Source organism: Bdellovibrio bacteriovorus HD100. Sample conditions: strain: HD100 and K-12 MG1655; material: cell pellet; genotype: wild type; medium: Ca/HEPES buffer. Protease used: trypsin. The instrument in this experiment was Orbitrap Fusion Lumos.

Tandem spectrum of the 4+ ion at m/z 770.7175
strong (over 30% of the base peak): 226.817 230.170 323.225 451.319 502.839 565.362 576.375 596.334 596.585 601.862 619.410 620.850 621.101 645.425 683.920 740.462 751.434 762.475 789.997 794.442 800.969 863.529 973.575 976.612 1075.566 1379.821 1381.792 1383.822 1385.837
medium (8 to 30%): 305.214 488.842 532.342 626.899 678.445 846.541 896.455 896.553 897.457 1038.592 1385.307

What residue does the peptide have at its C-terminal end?
Lysine, written K.

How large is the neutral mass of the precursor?
Using (m/z − 1.00728) × 4, the mass is 3078.841 Da.

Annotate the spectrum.
b7++ 683.92, b8++ 740.46, y8++ 601.86, b9++ 790.00, b4++ 502.84, b5++ 576.38, y11++ 751.43, y1 451.32, y12++ 800.97, y3 619.41, y16++ 1038.59, y5 846.54, b6++ 626.90, tag ion 305.21

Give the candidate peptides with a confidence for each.
(+304.21)-K(+304.21)GPIFTNIVLADEINRAPAK(+304.21) (confident)
Further peaks fit a co-eluting peptide: (+304.21)-NIIFAINK(+304.21), 2+, precursor 770.99. Ions: b2 532.34, y2 565.36, b3 645.43, y3 678.45, b5 863.53, y5 896.55, b6 976.61